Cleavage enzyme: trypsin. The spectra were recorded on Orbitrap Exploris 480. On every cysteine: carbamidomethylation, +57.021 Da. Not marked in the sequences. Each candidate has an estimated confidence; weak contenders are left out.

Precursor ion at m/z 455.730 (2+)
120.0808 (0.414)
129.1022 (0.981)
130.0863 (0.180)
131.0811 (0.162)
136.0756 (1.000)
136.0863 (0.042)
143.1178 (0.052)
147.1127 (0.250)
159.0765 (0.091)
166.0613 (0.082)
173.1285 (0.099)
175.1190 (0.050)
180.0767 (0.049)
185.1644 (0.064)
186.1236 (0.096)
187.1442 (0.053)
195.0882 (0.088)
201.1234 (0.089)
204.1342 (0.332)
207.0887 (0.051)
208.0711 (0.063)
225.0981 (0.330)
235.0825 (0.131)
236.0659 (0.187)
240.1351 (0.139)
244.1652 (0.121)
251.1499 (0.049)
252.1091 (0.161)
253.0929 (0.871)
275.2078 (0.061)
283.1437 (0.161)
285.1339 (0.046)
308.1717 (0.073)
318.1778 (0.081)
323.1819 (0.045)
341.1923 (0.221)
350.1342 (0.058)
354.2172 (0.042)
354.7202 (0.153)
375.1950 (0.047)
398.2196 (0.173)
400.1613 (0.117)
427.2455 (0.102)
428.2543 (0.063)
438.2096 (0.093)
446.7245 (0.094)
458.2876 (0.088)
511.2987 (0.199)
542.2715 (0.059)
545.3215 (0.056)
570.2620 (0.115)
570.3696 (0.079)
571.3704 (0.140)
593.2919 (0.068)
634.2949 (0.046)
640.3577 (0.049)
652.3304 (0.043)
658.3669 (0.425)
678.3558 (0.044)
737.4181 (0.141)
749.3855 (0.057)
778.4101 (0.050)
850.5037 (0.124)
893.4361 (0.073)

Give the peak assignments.
147.1127 -> y1 +K, 204.1342 -> y2 +G, 341.1923 -> y3 +H, 511.2987 -> y5 +GL, 658.3669 -> y6 +F, 398.2196 -> y7^2 +H, 253.0929 -> b2 +DH, 400.1613 -> b3 +F, 570.2620 -> b5 +GL, 129.1022 -> y1-18, 130.0863 -> y1-17, 186.1236 -> y2-18, 323.1819 -> y3-18, 235.0825 -> b2-18, 225.0981 -> a2, 542.2715 -> a5, 446.7245 -> precursor-18^2, 308.1717 -> int(GLH), 120.0808 -> imm(F)

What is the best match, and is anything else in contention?
DHFGLHGK (0.99)

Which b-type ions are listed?
b2, b3 and b5.

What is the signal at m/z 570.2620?
m/z 570.2620 is labelled b5, which refers to the first 5 residues (DHFGL), charge 1+.